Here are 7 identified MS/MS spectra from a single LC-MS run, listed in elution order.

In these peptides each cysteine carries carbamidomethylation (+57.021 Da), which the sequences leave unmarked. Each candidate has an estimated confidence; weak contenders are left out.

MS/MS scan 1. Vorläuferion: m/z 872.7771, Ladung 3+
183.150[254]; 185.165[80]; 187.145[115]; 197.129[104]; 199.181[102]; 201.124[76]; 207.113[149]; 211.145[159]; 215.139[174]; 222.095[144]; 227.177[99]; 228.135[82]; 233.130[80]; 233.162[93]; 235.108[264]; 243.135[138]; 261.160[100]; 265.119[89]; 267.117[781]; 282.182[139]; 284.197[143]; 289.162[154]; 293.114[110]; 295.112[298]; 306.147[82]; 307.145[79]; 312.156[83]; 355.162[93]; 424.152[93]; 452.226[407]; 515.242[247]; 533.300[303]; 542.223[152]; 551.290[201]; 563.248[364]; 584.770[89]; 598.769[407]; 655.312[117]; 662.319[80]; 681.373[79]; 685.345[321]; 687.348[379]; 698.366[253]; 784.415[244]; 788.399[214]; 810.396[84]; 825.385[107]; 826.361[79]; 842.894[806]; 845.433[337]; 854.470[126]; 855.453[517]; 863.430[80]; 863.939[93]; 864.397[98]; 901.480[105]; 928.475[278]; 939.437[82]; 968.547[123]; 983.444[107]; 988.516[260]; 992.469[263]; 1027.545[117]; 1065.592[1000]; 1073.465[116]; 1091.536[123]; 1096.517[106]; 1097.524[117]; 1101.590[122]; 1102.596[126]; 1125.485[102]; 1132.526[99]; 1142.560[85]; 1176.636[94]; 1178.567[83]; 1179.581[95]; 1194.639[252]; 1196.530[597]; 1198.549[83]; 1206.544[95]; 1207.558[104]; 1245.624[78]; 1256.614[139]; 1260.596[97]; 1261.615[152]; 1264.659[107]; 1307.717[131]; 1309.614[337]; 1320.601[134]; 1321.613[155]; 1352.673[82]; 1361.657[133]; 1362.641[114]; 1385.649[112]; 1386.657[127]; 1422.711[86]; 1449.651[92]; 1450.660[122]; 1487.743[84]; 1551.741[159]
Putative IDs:
  LPDHVTM(+15.99)EEGALLEPLAVGIHACK [near certain, 99%]
Modified residues: oxidation on M7
Elemental formula: C114H186N30O36S2
Share of listed intensity explained: 37%
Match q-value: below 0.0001
Precursor neutral mass: 2615.309 Da
Annotated peaks:
* 307.145 = y2+
* 515.242 = y4+
* 685.345 = y6+
* 784.415 = y7+
* 855.453 = y8+
* 968.547 = y9+
* 1065.592 = y10+
* 533.300 = y10++
* 1194.639 = y11+
* 1307.717 = y12+
* 211.145 = b2+
* 939.437 = b8+
* 1125.485 = b10+
* 563.248 = b10++
* 1196.530 = b11+
* 598.769 = b11++
* 1309.614 = b12+
* 655.312 = b12++
* 1422.711 = b13+
* 1551.741 = b14+
* 1176.636 = y11-H2O+
* 1132.526 = b11-CH4SO+
* 1245.624 = b12-CH4SO+
* 1487.743 = b14-CH4SO+
* 183.150 = a2+
* 228.135 = internal AVG
* 282.182 = internal PLA
* 284.197 = internal LAV

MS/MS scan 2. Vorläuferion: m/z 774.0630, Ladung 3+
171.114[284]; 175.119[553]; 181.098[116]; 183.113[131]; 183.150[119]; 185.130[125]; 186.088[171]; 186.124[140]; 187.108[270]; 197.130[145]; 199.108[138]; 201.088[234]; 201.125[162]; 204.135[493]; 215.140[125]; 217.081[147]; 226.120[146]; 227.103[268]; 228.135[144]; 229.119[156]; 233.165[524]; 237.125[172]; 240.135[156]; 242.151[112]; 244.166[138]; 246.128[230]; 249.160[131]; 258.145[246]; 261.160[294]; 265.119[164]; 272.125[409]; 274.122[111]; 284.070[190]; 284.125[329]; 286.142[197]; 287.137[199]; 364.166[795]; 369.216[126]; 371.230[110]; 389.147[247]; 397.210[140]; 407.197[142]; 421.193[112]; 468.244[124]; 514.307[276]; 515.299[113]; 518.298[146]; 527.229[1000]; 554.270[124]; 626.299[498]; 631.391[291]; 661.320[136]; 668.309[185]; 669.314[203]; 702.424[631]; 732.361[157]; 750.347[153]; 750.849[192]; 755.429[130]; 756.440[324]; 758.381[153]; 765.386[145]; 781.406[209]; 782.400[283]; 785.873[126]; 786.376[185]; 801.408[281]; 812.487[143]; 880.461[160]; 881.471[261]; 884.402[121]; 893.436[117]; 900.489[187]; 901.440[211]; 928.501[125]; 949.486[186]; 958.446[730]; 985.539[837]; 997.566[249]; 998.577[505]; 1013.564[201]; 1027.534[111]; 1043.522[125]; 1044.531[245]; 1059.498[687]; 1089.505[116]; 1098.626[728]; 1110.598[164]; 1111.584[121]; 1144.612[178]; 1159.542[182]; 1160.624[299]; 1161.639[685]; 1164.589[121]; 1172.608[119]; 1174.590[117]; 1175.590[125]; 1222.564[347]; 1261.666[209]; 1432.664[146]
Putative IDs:
  KELFIAPEGLYTGQFVYCGK [near certain, 99%]
Modified residues: only the fixed ones
Elemental formula: C109H162N24O30S
Share of listed intensity explained: 38%
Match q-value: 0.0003
Organism: Bombyx mori
Precursor neutral mass: 2319.167 Da
Annotated peaks:
* 204.135 = y2+
* 364.166 = y3+
* 527.229 = y4+
* 626.299 = y5+
* 958.446 = y8+
* 1059.498 = y9+
* 1222.564 = y10+
* 258.145 = b2+
* 371.230 = b3+
* 518.298 = b4+
* 631.391 = b5+
* 702.424 = b6+
* 985.539 = b9+
* 1098.626 = b10+
* 186.124 = y2-H2O+
* 187.108 = y2-NH3+
* 884.402 = y7-NH3+
* 893.436 = y16-NH3++
* 240.135 = b2-H2O+
* 284.125 = internal PEG
* 287.137 = internal TGQ
* 397.210 = internal PEGL
* 661.320 = internal PEGLYT

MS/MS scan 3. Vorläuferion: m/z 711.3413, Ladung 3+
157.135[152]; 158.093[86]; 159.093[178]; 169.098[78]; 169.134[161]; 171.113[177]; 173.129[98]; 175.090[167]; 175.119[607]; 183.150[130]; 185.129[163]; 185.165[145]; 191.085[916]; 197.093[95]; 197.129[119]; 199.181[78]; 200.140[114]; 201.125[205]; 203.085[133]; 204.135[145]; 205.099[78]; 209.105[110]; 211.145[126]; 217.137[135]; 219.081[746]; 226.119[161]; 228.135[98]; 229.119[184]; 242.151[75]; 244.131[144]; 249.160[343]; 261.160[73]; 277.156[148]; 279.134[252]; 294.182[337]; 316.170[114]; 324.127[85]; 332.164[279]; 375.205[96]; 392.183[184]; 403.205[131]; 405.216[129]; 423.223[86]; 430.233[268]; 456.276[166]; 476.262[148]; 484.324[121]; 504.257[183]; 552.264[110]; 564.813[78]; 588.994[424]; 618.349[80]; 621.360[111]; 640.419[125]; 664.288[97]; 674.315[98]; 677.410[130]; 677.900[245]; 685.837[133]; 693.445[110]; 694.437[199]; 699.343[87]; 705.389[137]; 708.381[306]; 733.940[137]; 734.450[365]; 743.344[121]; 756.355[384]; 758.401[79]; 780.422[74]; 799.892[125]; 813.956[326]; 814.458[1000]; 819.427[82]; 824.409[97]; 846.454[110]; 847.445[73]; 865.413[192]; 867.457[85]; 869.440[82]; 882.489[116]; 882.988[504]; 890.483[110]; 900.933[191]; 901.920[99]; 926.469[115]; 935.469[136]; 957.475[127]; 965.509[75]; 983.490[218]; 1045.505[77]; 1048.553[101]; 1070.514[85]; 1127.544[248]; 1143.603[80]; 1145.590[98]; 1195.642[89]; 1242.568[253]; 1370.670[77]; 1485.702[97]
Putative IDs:
  SMIAMLDKDGSGGLGFEEFK [near certain, 99%]
Modified residues: none
Elemental formula: C93H146N22O31S2
Share of listed intensity explained: 32%
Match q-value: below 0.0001
Precursor neutral mass: 2131.002 Da
Annotated peaks:
* 294.182 = y2+
* 423.223 = y3+
* 552.264 = y4+
* 699.343 = y5+
* 756.355 = y6+
* 869.440 = y7+
* 926.469 = y8+
* 983.490 = y9+
* 1070.514 = y10+
* 1127.544 = y11+
* 1242.568 = y12+
* 1370.670 = y13+
* 685.837 = y13++
* 1485.702 = y14+
* 743.344 = y14++
* 799.892 = y15++
* 865.413 = y16++
* 900.933 = y17++
* 957.475 = y18++
* 219.081 = b2+
* 332.164 = b3+
* 403.205 = b4+
* 277.156 = y2-NH3+
* 405.216 = y3-H2O+
* 191.085 = a2+
* 375.205 = a4+
* 228.135 = internal GGL
* 316.170 = internal MIA

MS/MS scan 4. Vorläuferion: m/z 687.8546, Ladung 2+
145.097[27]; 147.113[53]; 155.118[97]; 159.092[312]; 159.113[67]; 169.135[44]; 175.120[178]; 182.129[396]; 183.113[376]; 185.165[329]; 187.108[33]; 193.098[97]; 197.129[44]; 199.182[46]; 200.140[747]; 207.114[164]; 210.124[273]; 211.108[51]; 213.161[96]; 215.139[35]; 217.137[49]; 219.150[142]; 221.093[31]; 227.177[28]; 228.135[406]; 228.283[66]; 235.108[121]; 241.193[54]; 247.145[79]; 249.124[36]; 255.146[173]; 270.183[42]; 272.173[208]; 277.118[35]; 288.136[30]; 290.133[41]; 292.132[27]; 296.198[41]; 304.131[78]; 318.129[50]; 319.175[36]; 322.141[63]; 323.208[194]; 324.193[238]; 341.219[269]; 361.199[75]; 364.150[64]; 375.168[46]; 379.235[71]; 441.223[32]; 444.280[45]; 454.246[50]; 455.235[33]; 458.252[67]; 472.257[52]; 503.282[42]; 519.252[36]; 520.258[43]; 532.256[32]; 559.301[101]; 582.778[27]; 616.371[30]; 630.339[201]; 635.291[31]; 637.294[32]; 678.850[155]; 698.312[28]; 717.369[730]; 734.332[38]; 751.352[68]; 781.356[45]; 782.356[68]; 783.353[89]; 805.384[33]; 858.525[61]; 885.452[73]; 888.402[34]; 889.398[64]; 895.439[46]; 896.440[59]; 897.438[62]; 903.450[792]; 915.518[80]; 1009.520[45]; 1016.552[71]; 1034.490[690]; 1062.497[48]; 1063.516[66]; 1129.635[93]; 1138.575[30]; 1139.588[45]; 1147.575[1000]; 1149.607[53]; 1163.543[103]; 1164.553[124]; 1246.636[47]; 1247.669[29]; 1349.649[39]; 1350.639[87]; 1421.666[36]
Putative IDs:
  QVLMWSATWPR [near certain, 99%]
Modified residues: none
Elemental formula: C64H95N17O15S
Share of listed intensity explained: 62%
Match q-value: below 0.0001
Precursor neutral mass: 1373.695 Da
Annotated peaks:
* 175.120 = y1+
* 272.173 = y2+
* 458.252 = y3+
* 559.301 = y4+
* 630.339 = y5+
* 717.369 = y6+
* 903.450 = y7+
* 1034.490 = y8+
* 1147.575 = y9+
* 1246.636 = y10+
* 228.135 = b2+
* 341.219 = b3+
* 472.257 = b4+
* 255.146 = y2-NH3+
* 441.223 = y3-NH3+
* 210.124 = b2-H2O+
* 211.108 = b2-NH3+
* 323.208 = b3-H2O+
* 324.193 = b3-NH3+
* 454.246 = b4-H2O+
* 455.235 = b4-NH3+
* 200.140 = a2+
* 678.850 = precursor-H2O++
* 185.165 = internal VL-CO
* 213.161 = internal VL
* 288.136 = internal TW
* 290.133 = internal MW-CO
* 318.129 = internal MW
* 159.092 = immonium W

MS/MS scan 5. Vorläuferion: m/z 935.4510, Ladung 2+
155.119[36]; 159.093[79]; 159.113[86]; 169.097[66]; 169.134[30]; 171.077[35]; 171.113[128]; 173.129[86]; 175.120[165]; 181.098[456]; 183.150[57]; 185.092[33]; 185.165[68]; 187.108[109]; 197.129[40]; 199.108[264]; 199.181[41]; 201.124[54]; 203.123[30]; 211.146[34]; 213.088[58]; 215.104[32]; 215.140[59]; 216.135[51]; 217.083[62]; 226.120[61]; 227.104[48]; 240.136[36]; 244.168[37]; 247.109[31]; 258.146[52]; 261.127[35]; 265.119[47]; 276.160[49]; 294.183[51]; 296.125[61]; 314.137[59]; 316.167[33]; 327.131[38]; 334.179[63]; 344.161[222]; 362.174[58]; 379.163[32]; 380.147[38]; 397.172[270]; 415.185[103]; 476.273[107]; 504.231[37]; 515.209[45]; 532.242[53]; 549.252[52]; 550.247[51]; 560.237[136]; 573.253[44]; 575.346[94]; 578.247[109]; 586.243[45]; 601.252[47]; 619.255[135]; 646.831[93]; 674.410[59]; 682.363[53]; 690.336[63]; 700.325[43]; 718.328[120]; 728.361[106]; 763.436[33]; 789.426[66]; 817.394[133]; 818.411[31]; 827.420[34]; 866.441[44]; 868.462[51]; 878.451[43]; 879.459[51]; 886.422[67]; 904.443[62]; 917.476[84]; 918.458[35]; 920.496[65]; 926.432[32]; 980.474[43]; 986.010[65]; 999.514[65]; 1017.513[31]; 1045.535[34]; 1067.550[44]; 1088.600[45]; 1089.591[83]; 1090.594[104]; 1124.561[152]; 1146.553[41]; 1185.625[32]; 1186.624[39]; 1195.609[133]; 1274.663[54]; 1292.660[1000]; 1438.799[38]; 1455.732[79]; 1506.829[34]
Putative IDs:
  TDPTYPAGFMDVVSIEK [near certain, 99%]
Modified residues: none
Elemental formula: C84H128N18O28S
Share of listed intensity explained: 44%
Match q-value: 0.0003
Organism: Bombyx mori
Precursor neutral mass: 1868.887 Da
Annotated peaks:
* 276.160 = y2+
* 476.273 = y4+
* 575.346 = y5+
* 674.410 = y6+
* 789.426 = y7+
* 920.496 = y8+
* 1067.550 = y9+
* 1124.561 = y10+
* 1195.609 = y11+
* 1292.660 = y12+
* 646.831 = y12++
* 1455.732 = y13+
* 728.361 = y13++
* 827.420 = y15++
* 217.083 = b2+
* 314.137 = b3+
* 415.185 = b4+
* 578.247 = b5+
* 258.146 = y2-H2O+
* 1274.663 = y12-H2O+
* 818.411 = y15-H2O++
* 296.125 = b3-H2O+
* 397.172 = b4-H2O+
* 560.237 = b5-H2O+
* 226.120 = internal PAG
* 344.161 = internal PTY-H2O
* 362.174 = internal PTY
* 504.231 = internal PAGFM
* 619.255 = internal PAGFMD

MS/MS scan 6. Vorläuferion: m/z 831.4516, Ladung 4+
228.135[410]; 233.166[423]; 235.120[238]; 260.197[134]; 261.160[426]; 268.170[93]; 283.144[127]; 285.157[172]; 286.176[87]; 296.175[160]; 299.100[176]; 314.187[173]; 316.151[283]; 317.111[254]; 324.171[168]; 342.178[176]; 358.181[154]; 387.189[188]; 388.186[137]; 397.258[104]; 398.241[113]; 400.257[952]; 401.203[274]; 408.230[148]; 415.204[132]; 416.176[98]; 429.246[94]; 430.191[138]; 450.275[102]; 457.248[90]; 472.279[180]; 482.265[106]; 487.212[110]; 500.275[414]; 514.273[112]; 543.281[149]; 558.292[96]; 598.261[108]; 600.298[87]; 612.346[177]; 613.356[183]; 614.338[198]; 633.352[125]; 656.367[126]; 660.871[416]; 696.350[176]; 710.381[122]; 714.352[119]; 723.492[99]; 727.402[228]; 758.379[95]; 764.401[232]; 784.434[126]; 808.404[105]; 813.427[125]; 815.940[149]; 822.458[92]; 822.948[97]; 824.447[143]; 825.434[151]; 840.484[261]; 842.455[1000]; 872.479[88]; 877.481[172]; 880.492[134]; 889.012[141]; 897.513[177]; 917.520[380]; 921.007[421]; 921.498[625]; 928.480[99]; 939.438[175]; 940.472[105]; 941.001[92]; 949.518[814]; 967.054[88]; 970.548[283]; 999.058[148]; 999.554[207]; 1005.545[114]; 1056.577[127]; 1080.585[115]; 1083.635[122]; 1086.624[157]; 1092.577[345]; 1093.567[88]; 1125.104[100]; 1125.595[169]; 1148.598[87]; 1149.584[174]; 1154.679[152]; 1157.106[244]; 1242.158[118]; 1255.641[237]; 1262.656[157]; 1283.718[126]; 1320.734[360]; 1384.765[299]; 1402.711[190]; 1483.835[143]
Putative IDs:
  AITDVINIGIGGSDVGPLM(+15.99)VTEALKPYANHLK [near certain, 99%]
Modified residues: oxidation on M19
Elemental formula: C148H244N38O46S
Share of listed intensity explained: 51%
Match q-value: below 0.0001
Organism: Bombyx mori
Precursor neutral mass: 3321.777 Da
Annotated peaks:
* 260.197 = y2+
* 397.258 = y3+
* 842.455 = y7+
* 970.548 = y8+
* 1083.635 = y9+
* 1154.679 = y10+
* 1283.718 = y11+
* 1384.765 = y12+
* 1483.835 = y13+
* 815.940 = y14++
* 872.479 = y15++
* 921.007 = y16++
* 614.338 = y16+++
* 949.518 = y17++
* 633.352 = y17+++
* 999.058 = y18++
* 1056.577 = y19++
* 1157.106 = y22++
* 1242.158 = y24++
* 286.176 = b3+
* 401.203 = b4+
* 500.275 = b5+
* 613.356 = b6+
* 727.402 = b7+
* 840.484 = b8+
* 897.513 = b9+
* 825.434 = y7-NH3+
* 889.012 = y16-CH4SO++
* 917.520 = y17-CH4SO++
* 941.001 = y17-NH3++
* 967.054 = y18-CH4SO++
* 1125.104 = y22-CH4SO++
* 1148.598 = y22-NH3++
* 268.170 = b3-H2O+
* 482.265 = b5-H2O+
* 710.381 = b7-NH3+
* 880.492 = b9-NH3+
* 472.279 = a5+
* 228.135 = internal GIG
* 285.157 = internal NIG
* 316.151 = internal TDV
* 317.111 = internal GGSD
* 358.181 = internal PLM(+15.99)
* 398.241 = internal INIG
* 415.204 = internal GPLM(+15.99)
* 457.248 = internal PLM(+15.99)V
* 696.350 = internal PYANHL
* 999.554 = y18++ 13C

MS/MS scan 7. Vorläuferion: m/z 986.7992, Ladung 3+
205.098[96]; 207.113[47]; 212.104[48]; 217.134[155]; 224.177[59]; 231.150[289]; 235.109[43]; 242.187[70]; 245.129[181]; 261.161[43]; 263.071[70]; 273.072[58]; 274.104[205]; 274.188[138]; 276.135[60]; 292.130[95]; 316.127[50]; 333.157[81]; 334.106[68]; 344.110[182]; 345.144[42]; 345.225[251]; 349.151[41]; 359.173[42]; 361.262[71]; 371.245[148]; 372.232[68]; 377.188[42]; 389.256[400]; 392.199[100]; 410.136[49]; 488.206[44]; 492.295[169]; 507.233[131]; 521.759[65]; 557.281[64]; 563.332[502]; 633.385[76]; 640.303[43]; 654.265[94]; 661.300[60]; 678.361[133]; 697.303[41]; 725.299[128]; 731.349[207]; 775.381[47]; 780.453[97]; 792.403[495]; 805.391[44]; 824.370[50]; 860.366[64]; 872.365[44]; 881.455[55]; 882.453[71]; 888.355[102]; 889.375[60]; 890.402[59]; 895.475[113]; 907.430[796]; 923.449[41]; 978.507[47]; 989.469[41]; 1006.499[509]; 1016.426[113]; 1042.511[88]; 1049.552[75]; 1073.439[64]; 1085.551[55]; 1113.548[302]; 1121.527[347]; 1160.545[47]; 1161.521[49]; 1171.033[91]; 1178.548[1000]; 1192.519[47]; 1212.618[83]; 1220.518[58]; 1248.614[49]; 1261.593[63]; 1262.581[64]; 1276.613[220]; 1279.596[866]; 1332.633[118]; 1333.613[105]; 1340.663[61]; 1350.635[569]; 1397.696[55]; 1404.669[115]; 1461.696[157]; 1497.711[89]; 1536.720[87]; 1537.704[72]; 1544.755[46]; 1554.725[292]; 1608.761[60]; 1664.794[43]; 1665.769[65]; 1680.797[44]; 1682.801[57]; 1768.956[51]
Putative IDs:
  KLFPFFDM(+15.99)AYQGFATGDVDNDAFAVR [near certain, 99%]
Modified residues: oxidation on M8
Elemental formula: C137H192N32O40S
Share of listed intensity explained: 84%
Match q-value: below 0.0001
Organism: Bombyx mori
Precursor neutral mass: 2957.376 Da
Annotated peaks:
* 274.188 = y2+
* 345.225 = y3+
* 492.295 = y4+
* 563.332 = y5+
* 678.361 = y6+
* 792.403 = y7+
* 907.430 = y8+
* 1006.499 = y9+
* 1121.527 = y10+
* 1178.548 = y11+
* 1279.596 = y12+
* 640.303 = y12++
* 1350.635 = y13+
* 1497.711 = y14+
* 1554.725 = y15+
* 242.187 = b2+
* 389.256 = b3+
* 633.385 = b5+
* 780.453 = b6+
* 895.475 = b7+
* 1042.511 = b8+
* 521.759 = b8++
* 1113.548 = b9+
* 557.281 = b9++
* 1276.613 = b10+
* 1404.669 = b11+
* 1461.696 = b12+
* 731.349 = b12++
* 1608.761 = b13+
* 775.381 = y7-NH3+
* 890.402 = y8-NH3+
* 989.469 = y9-NH3+
* 1160.545 = y11-H2O+
* 1161.521 = y11-NH3+
* 1261.593 = y12-H2O+
* 1262.581 = y12-NH3+
* 1332.633 = y13-H2O+
* 1333.613 = y13-NH3+
* 1536.720 = y15-H2O+
* 1537.704 = y15-NH3+
* 1665.769 = y16-NH3+
* 224.177 = b2-H2O+
* 371.245 = b3-H2O+
* 372.232 = b3-NH3+
* 978.507 = b8-CH4SO+
* 1049.552 = b9-CH4SO+
* 1212.618 = b10-CH4SO+
* 1397.696 = b12-CH4SO+
* 1544.755 = b13-CH4SO+
* 361.262 = a3+
* 1085.551 = a9+
* 1248.614 = a10+
* 205.098 = internal GF
* 207.113 = internal AY-CO
* 217.134 = internal FP-CO
* 235.109 = internal AY
* 245.129 = internal FP
* 261.161 = internal LF
* 263.071 = internal DM(+15.99)
* 274.104 = internal TGD
* 276.135 = internal GFA
* 292.130 = internal YQ
* 333.157 = internal QGF
* 334.106 = internal DM(+15.99)A
* 345.144 = internal ATGD
* 349.151 = internal YQG
* 392.199 = internal FPF
* 654.265 = internal PFFDM(+15.99)
* 725.299 = internal PFFDM(+15.99)A

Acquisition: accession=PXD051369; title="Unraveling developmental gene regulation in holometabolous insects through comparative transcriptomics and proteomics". Material from Bombyx mori was analysed. Recorded for this sample: material: whole animal; time: pupa, day 3 post-pupation; stage: pupa. Digest: trypsin. Mass spectrometer Orbitrap Exploris 480, fragmentation HCD.